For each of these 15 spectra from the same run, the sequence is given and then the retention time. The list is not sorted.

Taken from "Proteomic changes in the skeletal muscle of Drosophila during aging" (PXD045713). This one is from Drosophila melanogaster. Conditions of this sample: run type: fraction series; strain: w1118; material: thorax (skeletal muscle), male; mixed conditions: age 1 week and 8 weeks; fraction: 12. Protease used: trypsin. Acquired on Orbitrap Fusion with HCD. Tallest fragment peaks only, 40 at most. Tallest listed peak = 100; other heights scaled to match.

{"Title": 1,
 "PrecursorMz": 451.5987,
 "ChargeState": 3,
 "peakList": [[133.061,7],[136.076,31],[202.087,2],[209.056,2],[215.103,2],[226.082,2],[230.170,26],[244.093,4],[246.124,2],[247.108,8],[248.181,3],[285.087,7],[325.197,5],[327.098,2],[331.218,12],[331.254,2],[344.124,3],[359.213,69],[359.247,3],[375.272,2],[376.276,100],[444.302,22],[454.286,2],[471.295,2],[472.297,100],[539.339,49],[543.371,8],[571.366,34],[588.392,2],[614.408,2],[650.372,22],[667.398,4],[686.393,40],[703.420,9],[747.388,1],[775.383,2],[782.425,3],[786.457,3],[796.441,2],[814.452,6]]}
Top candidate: (tmt)-ELVDQYK(tmt)
Match confidence: secure, 99%
Peak assignments: 136.076 (immonium Y) | 215.103 (internal VD) | 230.170 (tag ion) | 244.093 (internal DQ) | 331.218 (a1) | 359.213 (b1) | 359.247 (y1-NH3) | 376.276 (y1) | 444.302 (a2) | 454.286 (b2-H2O) | 472.297 (b2) | 539.339 (y2) | 543.371 (a3) | 571.366 (b3) | 650.372 (y3-NH3) | 667.398 (y3) | 686.393 (b4) | 782.425 (y4) | 786.457 (a5) | 796.441 (b5-H2O) | 814.452 (b5)
Recorded at 48.0 min

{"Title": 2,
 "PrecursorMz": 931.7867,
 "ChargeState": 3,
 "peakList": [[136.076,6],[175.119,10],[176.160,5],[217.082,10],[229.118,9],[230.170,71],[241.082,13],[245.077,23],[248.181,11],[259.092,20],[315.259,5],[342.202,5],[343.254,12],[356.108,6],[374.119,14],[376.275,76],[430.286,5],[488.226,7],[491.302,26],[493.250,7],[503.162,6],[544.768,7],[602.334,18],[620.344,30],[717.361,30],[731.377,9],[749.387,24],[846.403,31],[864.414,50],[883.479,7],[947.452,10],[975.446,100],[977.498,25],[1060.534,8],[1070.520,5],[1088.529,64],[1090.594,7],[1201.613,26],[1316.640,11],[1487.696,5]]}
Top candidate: (tmt)-ISGDDEELIDEEELLDEEDK(tmt)
Match confidence: secure, 99%
Peak assignments: 217.082 (internal DE-CO) | 229.118 (internal ID) | 230.170 (tag ion) | 241.082 (internal EE-H2O) | 245.077 (internal DE) | 259.092 (internal EE) | 315.259 (a1) | 342.202 (internal LID) | 343.254 (b1) | 356.108 (internal DEE-H2O) | 374.119 (internal DEE) | 376.275 (y1) | 430.286 (b2) | 491.302 (y2) | 503.162 (internal DEEE) | 602.334 (b4) | 620.344 (y3) | 717.361 (b5) | 731.377 (y4-H2O) | 749.387 (y4) | 846.403 (b6) | 864.414 (y5) | 947.452 (a7) | 975.446 (b7) | 977.498 (y6) | 1060.534 (a8) | 1070.520 (b8-H2O) | 1088.529 (b8) | 1201.613 (b9) | 1316.640 (b10)
Recorded at 97.4 min

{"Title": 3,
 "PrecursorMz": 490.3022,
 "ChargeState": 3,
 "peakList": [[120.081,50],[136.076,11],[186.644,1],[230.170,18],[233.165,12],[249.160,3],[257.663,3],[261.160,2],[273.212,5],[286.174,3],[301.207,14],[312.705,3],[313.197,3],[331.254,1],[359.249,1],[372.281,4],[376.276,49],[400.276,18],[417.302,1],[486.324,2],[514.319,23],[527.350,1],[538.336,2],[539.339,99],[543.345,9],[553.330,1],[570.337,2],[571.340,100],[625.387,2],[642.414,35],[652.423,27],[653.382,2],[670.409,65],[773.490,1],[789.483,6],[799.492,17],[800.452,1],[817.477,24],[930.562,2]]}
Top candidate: (tmt)-AVNGVFLYK(tmt)
Match confidence: secure, 99%
Peak assignments: 120.081 (immonium F) | 136.076 (immonium Y) | 230.170 (tag ion) | 233.165 (internal FL-CO) | 261.160 (internal FL) | 273.212 (a1) | 301.207 (b1) | 359.249 (y1-NH3) | 372.281 (a2) | 376.276 (y1) | 400.276 (b2) | 486.324 (a3) | 514.319 (b3) | 539.339 (y2) | 543.345 (a4) | 553.330 (b4-H2O) | 571.340 (b4) | 642.414 (a5) | 652.423 (y3) | 653.382 (b5-NH3) | 670.409 (b5) | 789.483 (a6) | 799.492 (y4) | 800.452 (b6-NH3) | 817.477 (b6) | 930.562 (b7)
Recorded at 83.4 min

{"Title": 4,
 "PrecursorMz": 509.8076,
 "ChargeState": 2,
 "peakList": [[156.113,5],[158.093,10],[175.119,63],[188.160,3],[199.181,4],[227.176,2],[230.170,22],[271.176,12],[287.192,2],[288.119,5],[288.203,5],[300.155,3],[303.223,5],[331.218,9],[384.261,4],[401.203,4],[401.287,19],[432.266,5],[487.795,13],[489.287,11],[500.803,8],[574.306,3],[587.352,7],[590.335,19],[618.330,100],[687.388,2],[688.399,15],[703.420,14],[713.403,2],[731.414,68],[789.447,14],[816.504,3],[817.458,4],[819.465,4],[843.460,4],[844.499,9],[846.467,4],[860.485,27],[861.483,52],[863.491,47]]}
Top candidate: (tmt)-TTGELIR
Match confidence: secure, 99%
Peak assignments: 158.093 (y1-NH3) | 175.119 (y1) | 199.181 (internal LI-CO) | 227.176 (internal LI) | 230.170 (tag ion) | 271.176 (y2-NH3) | 288.119 (internal TGE) | 288.203 (y2) | 300.155 (internal GEL) | 303.223 (a1) | 331.218 (b1) | 384.261 (y3-NH3) | 401.203 (internal TGEL) | 401.287 (y3) | 432.266 (b2) | 489.287 (b3) | 500.803 (precursor-H2O^2+) | 587.352 (y5) | 590.335 (a4) | 618.330 (b4) | 688.399 (y6) | 703.420 (a5) | 713.403 (b5-H2O) | 731.414 (b5) | 816.504 (a6) | 844.499 (b6)
Recorded at 34.3 min

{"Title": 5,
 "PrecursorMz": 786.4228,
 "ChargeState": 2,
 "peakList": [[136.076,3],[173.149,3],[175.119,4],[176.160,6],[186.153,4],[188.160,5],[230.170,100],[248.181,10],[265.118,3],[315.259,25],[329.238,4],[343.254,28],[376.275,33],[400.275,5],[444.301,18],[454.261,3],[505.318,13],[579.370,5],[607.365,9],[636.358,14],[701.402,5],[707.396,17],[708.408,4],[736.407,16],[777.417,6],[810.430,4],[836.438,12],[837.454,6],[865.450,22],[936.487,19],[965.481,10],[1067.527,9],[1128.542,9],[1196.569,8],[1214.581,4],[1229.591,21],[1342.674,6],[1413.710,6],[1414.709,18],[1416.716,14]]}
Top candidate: (tmt)-ITYEEAMEK(tmt)
Match confidence: secure, 99%
Peak assignments: 136.076 (immonium Y) | 230.170 (tag ion) | 265.118 (internal TY) | 315.259 (a1) | 343.254 (b1) | 376.275 (y1) | 444.301 (b2) | 505.318 (y2) | 579.370 (a3) | 607.365 (b3) | 636.358 (y3) | 707.396 (y4) | 708.408 (a4) | 736.407 (b4) | 777.417 (precursor-H2O^2+) | 836.438 (y5) | 837.454 (a5) | 865.450 (b5) | 936.487 (b6) | 965.481 (y6) | 1067.527 (b7) | 1128.542 (y7) | 1196.569 (b8) | 1229.591 (y8)
Recorded at 58.5 min

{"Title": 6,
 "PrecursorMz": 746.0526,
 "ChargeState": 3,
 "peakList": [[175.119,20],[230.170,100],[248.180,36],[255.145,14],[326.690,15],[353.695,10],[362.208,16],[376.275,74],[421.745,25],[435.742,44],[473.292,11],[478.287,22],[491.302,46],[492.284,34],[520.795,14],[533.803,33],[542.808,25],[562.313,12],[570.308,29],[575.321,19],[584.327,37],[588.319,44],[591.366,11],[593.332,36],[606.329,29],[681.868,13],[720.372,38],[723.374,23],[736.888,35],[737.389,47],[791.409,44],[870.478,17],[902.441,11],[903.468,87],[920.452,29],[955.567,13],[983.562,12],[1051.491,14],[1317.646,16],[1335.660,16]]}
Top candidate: (tmt)-RHEAFLTTMEANDDK(tmt)
Match confidence: secure, 99%
Peak assignments: 230.170 (tag ion) | 326.690 (b3^2+) | 353.695 (b4-NH3^2+) | 362.208 (b4^2+) | 376.275 (y1) | 435.742 (b5^2+) | 473.292 (y2-H2O) | 491.302 (y2) | 492.284 (b6^2+) | 533.803 (b7-H2O^2+) | 542.808 (b7^2+) | 584.327 (b8-H2O^2+) | 588.319 (y3-H2O) | 593.332 (b8^2+) | 606.329 (y3) | 720.372 (y4) | 723.374 (b10^2+) | 791.409 (y5) | 870.478 (b5) | 902.441 (y6-H2O) | 920.452 (y6) | 955.567 (a6) | 983.562 (b6) | 1051.491 (y7)
Recorded at 41.9 min

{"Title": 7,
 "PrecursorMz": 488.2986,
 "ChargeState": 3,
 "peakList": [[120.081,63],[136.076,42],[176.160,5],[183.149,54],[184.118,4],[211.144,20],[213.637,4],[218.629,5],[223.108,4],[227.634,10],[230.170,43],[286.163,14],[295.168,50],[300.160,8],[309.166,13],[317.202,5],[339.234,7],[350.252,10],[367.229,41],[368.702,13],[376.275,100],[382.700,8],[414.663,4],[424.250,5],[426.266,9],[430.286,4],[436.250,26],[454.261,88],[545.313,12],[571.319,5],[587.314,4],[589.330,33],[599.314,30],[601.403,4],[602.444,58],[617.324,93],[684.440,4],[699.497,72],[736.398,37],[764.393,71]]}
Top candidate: (tmt)-HSYFPIIK(tmt)
Match confidence: secure, 99%
Peak assignments: 120.081 (immonium F) | 136.076 (immonium Y) | 183.149 (internal PI-CO) | 184.118 (b1^2+) | 211.144 (internal PI) | 218.629 (b2-H2O^2+) | 227.634 (b2^2+) | 230.170 (tag ion) | 300.160 (b3-H2O^2+) | 309.166 (b3^2+) | 339.234 (a1) | 350.252 (y4^2+) | 367.229 (b1) | 376.275 (y1) | 382.700 (b4^2+) | 426.266 (a2) | 436.250 (b2-H2O) | 454.261 (b2) | 589.330 (a3) | 599.314 (b3-H2O) | 602.444 (y3) | 617.324 (b3) | 699.497 (y4) | 736.398 (a4) | 764.393 (b4)
Recorded at 71.7 min

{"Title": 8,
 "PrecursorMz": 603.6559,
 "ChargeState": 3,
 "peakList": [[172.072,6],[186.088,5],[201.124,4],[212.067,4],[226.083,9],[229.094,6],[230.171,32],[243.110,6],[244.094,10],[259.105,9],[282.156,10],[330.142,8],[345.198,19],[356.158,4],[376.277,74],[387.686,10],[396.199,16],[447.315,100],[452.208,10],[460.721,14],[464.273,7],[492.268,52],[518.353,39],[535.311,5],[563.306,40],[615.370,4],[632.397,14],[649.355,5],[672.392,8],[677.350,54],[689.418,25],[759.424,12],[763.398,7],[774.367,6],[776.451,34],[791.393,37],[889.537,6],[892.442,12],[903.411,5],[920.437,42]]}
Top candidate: (tmt)-DFANNELSGNAAK(tmt)
Match confidence: secure, 99%
Peak assignments: 172.072 (internal GN) | 186.088 (internal AN) | 201.124 (internal LS) | 226.083 (internal NE-H2O) | 229.094 (internal NN) | 230.171 (tag ion) | 243.110 (internal GNA) | 244.094 (internal NE) | 259.105 (internal SGN) | 330.142 (internal SGNA) | 345.198 (b1) | 376.277 (y1) | 447.315 (y2) | 464.273 (a2) | 492.268 (b2) | 518.353 (y3) | 535.311 (a3) | 563.306 (b3) | 615.370 (y4-NH3) | 632.397 (y4) | 649.355 (a4) | 672.392 (y5-NH3) | 677.350 (b4) | 689.418 (y5) | 759.424 (y6-NH3) | 763.398 (a5) | 774.367 (b5-NH3) | 776.451 (y6) | 791.393 (b5) | 889.537 (y7) | 892.442 (a6) | 903.411 (b6-NH3) | 920.437 (b6)
Recorded at 46.6 min

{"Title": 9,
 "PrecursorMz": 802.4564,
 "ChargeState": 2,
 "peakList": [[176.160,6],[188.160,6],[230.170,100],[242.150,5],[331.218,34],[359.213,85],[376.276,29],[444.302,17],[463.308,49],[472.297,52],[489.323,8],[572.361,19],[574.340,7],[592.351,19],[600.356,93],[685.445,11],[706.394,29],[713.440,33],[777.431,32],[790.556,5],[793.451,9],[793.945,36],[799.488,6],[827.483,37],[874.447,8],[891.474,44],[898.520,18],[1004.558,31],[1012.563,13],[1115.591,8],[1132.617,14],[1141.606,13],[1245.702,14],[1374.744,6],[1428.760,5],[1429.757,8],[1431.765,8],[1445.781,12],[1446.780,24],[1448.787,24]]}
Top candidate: (tmt)-ELQLNANESK(tmt)
Match confidence: secure, 99%
Peak assignments: 230.170 (tag ion) | 242.150 (internal LQ) | 331.218 (a1) | 359.213 (b1) | 376.276 (y1) | 444.302 (a2) | 463.308 (y2) | 472.297 (b2) | 572.361 (a3) | 574.340 (y3-H2O) | 592.351 (y3) | 600.356 (b3) | 685.445 (a4) | 706.394 (y4) | 713.440 (b4) | 777.431 (y5) | 793.451 (precursor-H2O^2+) | 793.945 (precursor-NH3^2+) | 799.488 (a5) | 827.483 (b5) | 874.447 (y6-NH3) | 891.474 (y6) | 898.520 (b6) | 1004.558 (y7) | 1012.563 (b7) | 1115.591 (y8-NH3) | 1132.617 (y8) | 1141.606 (b8) | 1245.702 (y9)
Recorded at 47.4 min

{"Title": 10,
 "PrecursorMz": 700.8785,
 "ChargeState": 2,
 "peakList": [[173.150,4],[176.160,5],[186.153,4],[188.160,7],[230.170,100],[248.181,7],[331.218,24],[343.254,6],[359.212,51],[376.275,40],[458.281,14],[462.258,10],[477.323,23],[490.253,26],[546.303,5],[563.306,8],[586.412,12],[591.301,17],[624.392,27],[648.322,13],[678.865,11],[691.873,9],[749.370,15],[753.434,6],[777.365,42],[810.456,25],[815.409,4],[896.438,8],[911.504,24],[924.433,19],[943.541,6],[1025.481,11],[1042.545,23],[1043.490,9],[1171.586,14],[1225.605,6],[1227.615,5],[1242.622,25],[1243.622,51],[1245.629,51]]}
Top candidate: (tmt)-EMTGEFTK(tmt)
Match confidence: secure, 99%
Peak assignments: 230.170 (tag ion) | 331.218 (a1) | 359.212 (b1) | 376.275 (y1) | 462.258 (a2) | 477.323 (y2) | 490.253 (b2) | 563.306 (a3) | 591.301 (b3) | 624.392 (y3) | 648.322 (b4) | 691.873 (precursor-H2O^2+) | 749.370 (a5) | 753.434 (y4) | 777.365 (b5) | 810.456 (y5) | 896.438 (a6) | 911.504 (y6) | 924.433 (b6) | 1025.481 (b7) | 1042.545 (y7)
Recorded at 48.1 min

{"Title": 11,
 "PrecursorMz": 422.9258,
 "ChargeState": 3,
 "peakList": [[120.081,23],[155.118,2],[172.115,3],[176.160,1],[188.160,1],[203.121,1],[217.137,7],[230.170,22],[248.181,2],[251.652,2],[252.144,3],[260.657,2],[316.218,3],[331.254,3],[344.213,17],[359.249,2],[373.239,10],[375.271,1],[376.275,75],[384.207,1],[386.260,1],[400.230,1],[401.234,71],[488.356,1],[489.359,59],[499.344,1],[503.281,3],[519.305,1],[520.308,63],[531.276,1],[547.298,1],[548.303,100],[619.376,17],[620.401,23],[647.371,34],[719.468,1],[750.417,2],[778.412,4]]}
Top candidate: (tmt)-NGFVMLK(tmt)
Match confidence: secure, 99%
Peak assignments: 120.081 (immonium F) | 230.170 (tag ion) | 316.218 (a1) | 344.213 (b1) | 359.249 (y1-NH3) | 373.239 (a2) | 376.275 (y1) | 384.207 (b2-NH3) | 401.234 (b2) | 489.359 (y2) | 520.308 (a3) | 531.276 (b3-NH3) | 548.303 (b3) | 619.376 (a4) | 620.401 (y3) | 647.371 (b4) | 719.468 (y4) | 750.417 (a5) | 778.412 (b5)
Recorded at 77.5 min

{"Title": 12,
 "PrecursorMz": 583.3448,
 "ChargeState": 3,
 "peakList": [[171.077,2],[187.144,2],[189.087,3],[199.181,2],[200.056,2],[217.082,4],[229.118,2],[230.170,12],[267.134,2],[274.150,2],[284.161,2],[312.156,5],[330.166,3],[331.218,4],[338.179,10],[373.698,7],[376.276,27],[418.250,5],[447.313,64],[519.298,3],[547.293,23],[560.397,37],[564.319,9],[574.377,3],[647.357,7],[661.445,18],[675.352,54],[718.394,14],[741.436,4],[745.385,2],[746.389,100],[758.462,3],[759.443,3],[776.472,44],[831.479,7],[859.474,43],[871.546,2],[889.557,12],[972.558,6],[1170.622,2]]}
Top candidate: (tmt)-TSEQALLDTIAK(tmt)
Match confidence: secure, 99%
Peak assignments: 189.087 (internal SE-CO) | 217.082 (internal SE) | 229.118 (internal LD) | 230.170 (tag ion) | 312.156 (internal LDT-H2O) | 330.166 (internal LDT) | 331.218 (b1) | 376.276 (y1) | 418.250 (b2) | 447.313 (y2) | 519.298 (a3) | 547.293 (b3) | 560.397 (y3) | 647.357 (a4) | 661.445 (y4) | 675.352 (b4) | 718.394 (a5) | 746.389 (b5) | 758.462 (y5-H2O) | 759.443 (y5-NH3) | 776.472 (y5) | 831.479 (a6) | 859.474 (b6) | 871.546 (y6-H2O) | 889.557 (y6) | 972.558 (b7) | 1170.622 (b9-H2O)
Recorded at 65.6 min

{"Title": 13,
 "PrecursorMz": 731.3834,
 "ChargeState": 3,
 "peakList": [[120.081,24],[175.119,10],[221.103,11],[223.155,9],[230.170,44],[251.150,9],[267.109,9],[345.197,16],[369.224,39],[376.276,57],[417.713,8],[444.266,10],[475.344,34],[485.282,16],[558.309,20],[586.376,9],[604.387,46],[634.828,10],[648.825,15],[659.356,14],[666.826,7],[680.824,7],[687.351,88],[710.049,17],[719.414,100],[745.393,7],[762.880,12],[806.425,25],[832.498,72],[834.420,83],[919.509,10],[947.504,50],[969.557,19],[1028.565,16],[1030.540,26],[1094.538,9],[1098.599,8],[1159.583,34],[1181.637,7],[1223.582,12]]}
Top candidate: (tmt)-DVNEFLM(ox)EHLDEVK(tmt)
Match confidence: secure, 99%
Peak assignments: 120.081 (immonium F) | 223.155 (internal HL-CO) | 230.170 (tag ion) | 251.150 (internal HL) | 267.109 (internal EH) | 345.197 (b1) | 376.276 (y1) | 444.266 (b2) | 475.344 (y2) | 485.282 (y6^2+) | 558.309 (b3) | 586.376 (y3-H2O) | 604.387 (y3) | 659.356 (a4) | 680.824 (b9^2+) | 687.351 (b4) | 710.049 (precursor-CH4SO^3+) | 719.414 (y4) | 806.425 (a5) | 832.498 (y5) | 834.420 (b5) | 919.509 (a6) | 947.504 (b6) | 969.557 (y6) | 1030.540 (b7-CH4SO) | 1094.538 (b7) | 1098.599 (y7) | 1159.583 (b8-CH4SO) | 1181.637 (y8-CH4SO) | 1223.582 (b8)
Recorded at 90.5 min

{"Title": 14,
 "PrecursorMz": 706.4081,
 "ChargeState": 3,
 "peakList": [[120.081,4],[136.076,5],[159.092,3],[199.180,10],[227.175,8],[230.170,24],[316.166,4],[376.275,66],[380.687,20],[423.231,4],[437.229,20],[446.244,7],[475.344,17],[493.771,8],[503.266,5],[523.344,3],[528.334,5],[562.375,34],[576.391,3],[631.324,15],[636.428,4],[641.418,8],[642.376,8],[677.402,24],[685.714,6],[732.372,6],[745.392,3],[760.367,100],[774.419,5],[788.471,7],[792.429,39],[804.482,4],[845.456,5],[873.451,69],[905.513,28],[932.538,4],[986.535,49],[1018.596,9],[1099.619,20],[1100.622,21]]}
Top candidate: (tmt)-SEGQEILLILDDSVK(tmt)
Match confidence: secure, 99%
Peak assignments: 199.180 (internal IL-CO) | 227.175 (internal IL) | 230.170 (tag ion) | 376.275 (y1) | 446.244 (b2) | 475.344 (y2) | 503.266 (b3) | 562.375 (y3) | 631.324 (b4) | 677.402 (y4) | 732.372 (a5) | 760.367 (b5) | 774.419 (y5-H2O) | 792.429 (y5) | 845.456 (a6) | 873.451 (b6) | 905.513 (y6) | 986.535 (b7) | 1018.596 (y7) | 1099.619 (b8) | 1100.622 (b8 iso1)
Recorded at 133.4 min

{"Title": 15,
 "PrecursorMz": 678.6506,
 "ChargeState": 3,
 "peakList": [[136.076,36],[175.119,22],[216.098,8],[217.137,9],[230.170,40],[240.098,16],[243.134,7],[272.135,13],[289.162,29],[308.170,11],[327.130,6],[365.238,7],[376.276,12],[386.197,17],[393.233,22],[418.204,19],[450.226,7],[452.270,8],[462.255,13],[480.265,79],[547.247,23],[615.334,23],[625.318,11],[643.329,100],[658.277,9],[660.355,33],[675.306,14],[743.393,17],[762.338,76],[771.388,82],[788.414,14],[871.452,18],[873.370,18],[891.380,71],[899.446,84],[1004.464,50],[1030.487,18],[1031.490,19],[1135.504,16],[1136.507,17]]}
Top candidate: (tmt)-YSYQQMLESQEENR
Match confidence: secure, 99%
Peak assignments: 136.076 (immonium Y) | 175.119 (y1) | 216.098 (internal SQ) | 230.170 (tag ion) | 243.134 (internal LE) | 272.135 (y2-NH3) | 289.162 (y2) | 365.238 (a1) | 393.233 (b1) | 418.204 (y3) | 452.270 (a2) | 462.255 (b2-H2O) | 480.265 (b2) | 547.247 (y4) | 615.334 (a3) | 625.318 (b3-H2O) | 643.329 (b3) | 658.277 (y5-NH3) | 675.306 (y5) | 743.393 (a4) | 762.338 (y6) | 771.388 (b4) | 871.452 (a5) | 873.370 (y7-H2O) | 891.380 (y7) | 899.446 (b5) | 1004.464 (y8) | 1030.487 (b6) | 1031.490 (b6 iso1) | 1135.504 (y9) | 1136.507 (y9 iso1)
Recorded at 54.0 min